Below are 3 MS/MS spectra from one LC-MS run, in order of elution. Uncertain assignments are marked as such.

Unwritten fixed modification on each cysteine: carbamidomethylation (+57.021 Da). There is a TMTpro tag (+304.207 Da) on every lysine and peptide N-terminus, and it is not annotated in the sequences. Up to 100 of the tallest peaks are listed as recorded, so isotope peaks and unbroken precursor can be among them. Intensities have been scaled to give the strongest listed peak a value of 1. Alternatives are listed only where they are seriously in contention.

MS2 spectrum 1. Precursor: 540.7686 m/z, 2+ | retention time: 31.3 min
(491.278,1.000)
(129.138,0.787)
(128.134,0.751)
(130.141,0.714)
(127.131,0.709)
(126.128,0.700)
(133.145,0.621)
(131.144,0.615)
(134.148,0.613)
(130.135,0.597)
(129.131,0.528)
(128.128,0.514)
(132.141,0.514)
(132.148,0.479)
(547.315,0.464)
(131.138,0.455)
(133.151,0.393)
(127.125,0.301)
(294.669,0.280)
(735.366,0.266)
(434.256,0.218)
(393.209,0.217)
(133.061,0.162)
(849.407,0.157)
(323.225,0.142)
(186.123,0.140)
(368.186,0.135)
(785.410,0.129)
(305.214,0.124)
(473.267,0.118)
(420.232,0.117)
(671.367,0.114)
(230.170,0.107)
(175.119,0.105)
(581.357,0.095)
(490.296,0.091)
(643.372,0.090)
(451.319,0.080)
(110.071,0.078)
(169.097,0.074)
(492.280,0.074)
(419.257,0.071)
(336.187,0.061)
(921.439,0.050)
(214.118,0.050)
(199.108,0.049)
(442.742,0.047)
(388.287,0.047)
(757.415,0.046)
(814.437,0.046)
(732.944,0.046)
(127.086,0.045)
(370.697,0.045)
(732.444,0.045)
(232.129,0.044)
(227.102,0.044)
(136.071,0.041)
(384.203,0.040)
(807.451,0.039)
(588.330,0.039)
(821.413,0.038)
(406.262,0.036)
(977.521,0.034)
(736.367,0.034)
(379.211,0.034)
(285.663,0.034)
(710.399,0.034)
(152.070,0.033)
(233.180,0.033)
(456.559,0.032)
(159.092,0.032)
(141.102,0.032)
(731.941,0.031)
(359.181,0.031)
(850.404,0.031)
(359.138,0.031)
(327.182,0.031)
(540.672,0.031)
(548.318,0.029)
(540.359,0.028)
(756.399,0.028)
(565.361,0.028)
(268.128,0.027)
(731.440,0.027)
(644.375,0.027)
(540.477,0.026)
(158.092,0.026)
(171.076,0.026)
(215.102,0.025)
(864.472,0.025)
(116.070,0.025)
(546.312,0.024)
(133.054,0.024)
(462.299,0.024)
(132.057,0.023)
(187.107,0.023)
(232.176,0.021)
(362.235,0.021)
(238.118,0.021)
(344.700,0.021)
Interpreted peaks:
  232.129 y2+
  434.256 b1+
  491.278 b2+
  588.330 b3+
  735.366 b4+
  849.407 b5+
  214.118 y2-H2O+
  215.102 y2-NH3+
  473.267 b2-H2O+
  671.367 b4-CH4SO+
  785.410 b5-CH4SO+
  406.262 a1+
  821.413 a5+
  359.138 int(PM(+15.99)N)
  305.214 cleaved tag
  126.128 tag reporter
  127.125 tag reporter
  127.131 tag reporter
  128.128 tag reporter
  128.134 tag reporter
  129.131 tag reporter
  129.138 tag reporter
  130.135 tag reporter
  130.141 tag reporter
  131.138 tag reporter
  131.144 tag reporter
  132.141 tag reporter
  132.148 tag reporter
  133.145 tag reporter
  133.151 tag reporter
  134.148 tag reporter
  492.280 b2+ iso1
  736.367 b4+ iso1
  850.404 b5+ iso1
Possible peptides:
#1 EGPM(+15.99)NVN (confidence 55%)

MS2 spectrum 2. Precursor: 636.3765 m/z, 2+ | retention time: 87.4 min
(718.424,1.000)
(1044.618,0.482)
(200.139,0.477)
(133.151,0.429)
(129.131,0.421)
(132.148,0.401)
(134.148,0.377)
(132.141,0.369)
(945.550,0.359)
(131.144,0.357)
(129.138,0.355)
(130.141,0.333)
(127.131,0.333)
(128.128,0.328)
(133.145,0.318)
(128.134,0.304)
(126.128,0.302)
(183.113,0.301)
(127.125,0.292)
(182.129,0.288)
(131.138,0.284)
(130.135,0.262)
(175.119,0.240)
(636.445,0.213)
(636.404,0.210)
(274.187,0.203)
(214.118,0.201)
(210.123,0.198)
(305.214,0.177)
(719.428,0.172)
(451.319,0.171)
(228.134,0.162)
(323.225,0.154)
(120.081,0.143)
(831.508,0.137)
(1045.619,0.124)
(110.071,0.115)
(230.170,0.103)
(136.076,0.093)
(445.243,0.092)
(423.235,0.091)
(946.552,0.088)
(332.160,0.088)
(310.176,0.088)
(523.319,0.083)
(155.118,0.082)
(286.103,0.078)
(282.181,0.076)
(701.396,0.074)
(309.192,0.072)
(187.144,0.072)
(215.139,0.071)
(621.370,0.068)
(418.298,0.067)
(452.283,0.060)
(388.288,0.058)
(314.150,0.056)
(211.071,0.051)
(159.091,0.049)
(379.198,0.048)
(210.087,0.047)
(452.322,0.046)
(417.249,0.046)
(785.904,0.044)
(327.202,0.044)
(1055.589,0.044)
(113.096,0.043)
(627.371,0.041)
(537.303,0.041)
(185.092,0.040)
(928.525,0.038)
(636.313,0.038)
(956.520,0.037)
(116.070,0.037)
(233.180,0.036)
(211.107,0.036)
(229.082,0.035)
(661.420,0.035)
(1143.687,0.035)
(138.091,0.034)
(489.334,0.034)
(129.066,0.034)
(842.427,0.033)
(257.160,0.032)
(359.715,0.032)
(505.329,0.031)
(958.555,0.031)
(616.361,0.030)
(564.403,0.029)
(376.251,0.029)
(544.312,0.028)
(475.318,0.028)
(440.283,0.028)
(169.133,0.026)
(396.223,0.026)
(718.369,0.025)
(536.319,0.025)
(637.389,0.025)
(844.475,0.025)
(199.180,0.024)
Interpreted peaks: none made
Possible peptides: no confident match

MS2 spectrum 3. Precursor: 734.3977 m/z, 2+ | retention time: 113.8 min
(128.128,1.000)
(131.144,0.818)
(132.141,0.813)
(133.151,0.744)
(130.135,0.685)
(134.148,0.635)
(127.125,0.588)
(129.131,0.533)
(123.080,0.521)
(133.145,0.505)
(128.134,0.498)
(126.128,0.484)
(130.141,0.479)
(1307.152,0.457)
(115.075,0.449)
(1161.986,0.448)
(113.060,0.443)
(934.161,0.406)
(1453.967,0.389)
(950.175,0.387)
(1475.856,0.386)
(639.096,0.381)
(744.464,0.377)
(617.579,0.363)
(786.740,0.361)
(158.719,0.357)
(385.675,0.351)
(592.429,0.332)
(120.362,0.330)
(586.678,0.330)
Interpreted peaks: none made
Possible peptides: no confident match

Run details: The biological material was derived from Homo sapiens. Digested with trypsin. Instrument = Orbitrap Exploris 480; fragmentation = HCD.